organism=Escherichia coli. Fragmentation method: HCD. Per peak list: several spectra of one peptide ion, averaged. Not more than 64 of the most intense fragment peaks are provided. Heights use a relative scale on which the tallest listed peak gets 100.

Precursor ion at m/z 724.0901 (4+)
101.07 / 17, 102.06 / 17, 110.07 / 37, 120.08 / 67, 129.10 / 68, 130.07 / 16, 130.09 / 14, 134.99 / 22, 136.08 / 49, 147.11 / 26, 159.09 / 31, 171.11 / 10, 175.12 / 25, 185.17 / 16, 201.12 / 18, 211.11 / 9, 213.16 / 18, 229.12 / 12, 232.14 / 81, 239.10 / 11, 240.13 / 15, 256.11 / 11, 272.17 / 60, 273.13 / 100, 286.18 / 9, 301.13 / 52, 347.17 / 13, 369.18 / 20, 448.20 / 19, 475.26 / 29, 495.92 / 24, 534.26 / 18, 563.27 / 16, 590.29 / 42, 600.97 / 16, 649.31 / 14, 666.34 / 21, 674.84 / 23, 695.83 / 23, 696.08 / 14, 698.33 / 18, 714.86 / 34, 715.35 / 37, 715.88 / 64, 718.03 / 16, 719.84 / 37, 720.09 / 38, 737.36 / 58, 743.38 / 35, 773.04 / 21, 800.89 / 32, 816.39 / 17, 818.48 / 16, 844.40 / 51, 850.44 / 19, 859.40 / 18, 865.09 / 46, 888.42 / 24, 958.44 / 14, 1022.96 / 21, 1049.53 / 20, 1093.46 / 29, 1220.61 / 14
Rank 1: NWFEKESGDISN[+0.9840]HQIEQIFDKDGR
Estimated probability: 99%
Other contenders: none close
Formula: C126H185N35O44
Bond coverage: 16 of 23
Annotation: {"imm(Q)": 101.07, "imm(E)": 102.06, "imm(H)": 110.07, "imm(F)": 120.08, "y4^3+": 159.09, "y1": 175.12, "int(IS)": 201.12, "int(DI)": 229.12, "y2": 232.14, "a2": 273.13, "b2": 301.13, "y3": 347.17, "y6^2+": 369.18, "b3": 448.20, "y4": 475.26, "y12^3+": 495.92, "y13^3+": 534.26, "y14^3+": 563.27, "y5": 590.29, "y15^3+": 600.97, "y11-NH3^2+": 666.34, "y11^2+": 674.84, "prec-NH3^4+": 719.84, "prec-NH3^4+ isotope": 720.09, "y6": 737.36, "y12^2+": 743.38, "y20^3+": 773.04, "y13^2+": 800.89, "y14^2+": 844.40, "y7": 850.44, "y22^3+": 865.09, "b16^2+": 958.44, "b9": 1093.46}